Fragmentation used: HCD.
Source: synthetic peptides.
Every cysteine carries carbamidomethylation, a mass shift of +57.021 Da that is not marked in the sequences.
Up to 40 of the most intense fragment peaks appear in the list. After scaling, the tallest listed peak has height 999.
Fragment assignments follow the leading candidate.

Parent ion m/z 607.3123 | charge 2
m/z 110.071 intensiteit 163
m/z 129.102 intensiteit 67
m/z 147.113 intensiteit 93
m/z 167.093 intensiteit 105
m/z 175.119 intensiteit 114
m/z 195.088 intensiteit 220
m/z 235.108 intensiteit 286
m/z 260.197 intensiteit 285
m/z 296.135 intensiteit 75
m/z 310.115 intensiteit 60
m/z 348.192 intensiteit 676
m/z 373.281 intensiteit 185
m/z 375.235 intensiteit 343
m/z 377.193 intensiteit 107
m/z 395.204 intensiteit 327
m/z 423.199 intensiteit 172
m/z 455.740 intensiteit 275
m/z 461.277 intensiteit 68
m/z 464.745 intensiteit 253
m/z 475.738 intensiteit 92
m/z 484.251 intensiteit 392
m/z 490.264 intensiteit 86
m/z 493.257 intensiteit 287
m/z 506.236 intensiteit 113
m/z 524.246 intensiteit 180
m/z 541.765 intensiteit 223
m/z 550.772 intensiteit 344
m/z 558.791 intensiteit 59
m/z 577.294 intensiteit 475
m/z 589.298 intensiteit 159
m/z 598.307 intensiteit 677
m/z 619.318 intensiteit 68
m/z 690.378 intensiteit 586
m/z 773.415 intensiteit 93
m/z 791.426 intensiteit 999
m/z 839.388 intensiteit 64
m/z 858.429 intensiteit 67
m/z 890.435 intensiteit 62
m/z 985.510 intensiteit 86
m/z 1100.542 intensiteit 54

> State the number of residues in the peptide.
It has 11 residues.

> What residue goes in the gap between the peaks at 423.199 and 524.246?
The gap comes to 101.047. The residue that fits is threonine (T), residue mass 101.048.

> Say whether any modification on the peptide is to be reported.
Modifications to report: none.

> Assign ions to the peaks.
{"y1 +R": 175.119, "y3 +LS": 375.235, "y4 +D": 490.264, "y5 +S": 577.294, "y6 +I": 690.378, "y7 +T": 791.426, "y8 2+ +H": 464.745, "y9 +G": 985.510, "y9 2+": 493.257, "y10 +D": 1100.542, "y10 2+": 550.772, "b4": 423.199, "b5 +T": 524.246, "b8 +ISD": 839.388, "y7-H2O": 773.415, "y8-H2O 2+": 455.740, "y9-H2O 2+": 484.251, "y10-H2O 2+": 541.765, "b5-H2O": 506.236, "b6-H2O": 619.318, "a4": 395.204, "parent-H2O 2+": 598.307, "GH-CO internal": 167.093, "GH internal": 195.088, "GHT internal": 296.135, "DGH internal": 310.115, "imm H": 110.071}

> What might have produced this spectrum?
LDGHTISDLSR
How sure: 0.99

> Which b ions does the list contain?
b4, b5 and b8.